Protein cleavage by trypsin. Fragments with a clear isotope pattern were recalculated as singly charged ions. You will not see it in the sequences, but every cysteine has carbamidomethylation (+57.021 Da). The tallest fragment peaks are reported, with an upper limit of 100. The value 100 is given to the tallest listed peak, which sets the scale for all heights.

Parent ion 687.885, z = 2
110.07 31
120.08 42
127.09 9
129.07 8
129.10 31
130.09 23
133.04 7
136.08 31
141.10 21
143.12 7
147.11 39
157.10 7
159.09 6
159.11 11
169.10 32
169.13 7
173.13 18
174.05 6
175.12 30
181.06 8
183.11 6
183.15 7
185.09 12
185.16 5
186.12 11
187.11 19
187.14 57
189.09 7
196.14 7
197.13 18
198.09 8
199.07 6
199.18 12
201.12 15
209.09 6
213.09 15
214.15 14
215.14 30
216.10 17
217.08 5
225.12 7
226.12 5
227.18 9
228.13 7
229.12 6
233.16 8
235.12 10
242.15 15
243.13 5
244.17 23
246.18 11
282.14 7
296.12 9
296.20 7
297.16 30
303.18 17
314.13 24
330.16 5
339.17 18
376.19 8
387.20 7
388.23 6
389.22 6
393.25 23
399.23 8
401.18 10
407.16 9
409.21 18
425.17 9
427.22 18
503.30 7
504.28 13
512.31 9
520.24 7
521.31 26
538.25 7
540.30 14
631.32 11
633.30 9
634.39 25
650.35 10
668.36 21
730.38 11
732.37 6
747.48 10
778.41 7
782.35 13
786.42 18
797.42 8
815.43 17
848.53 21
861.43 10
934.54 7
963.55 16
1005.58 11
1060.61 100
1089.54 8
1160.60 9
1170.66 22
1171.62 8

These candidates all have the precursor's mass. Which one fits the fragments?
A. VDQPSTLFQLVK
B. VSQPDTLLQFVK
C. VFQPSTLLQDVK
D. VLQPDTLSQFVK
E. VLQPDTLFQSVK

Final answer: B, VSQPDTLLQFVK. b and y ions with a match: 5 for A, 10 for B, 2 for C, 4 for D and 2 for E.

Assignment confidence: very strong, 99%
Matched peaks: imm. F (120.08), y1-H2O+ (129.10), y1-NH3+ (130.09), y1+ (147.11), a2+ (159.11), b2-H2O+ (169.10), b2+ (187.11), y2+ (246.18), internal PDT-H2O (296.12), b3-H2O+ (297.16), internal PDT (314.13), internal DTL (330.16), internal LQF (389.22), y3+ (393.25), internal PDTL (427.22), y4-NH3+ (504.28), y4+ (521.31), internal PDTLL (540.30), y5+ (634.39), internal PDTLLQ (668.36), y6+ (747.48), y7+ (848.53), y8+ (963.55), y9+ (1060.61), y10-H2O+ (1170.66)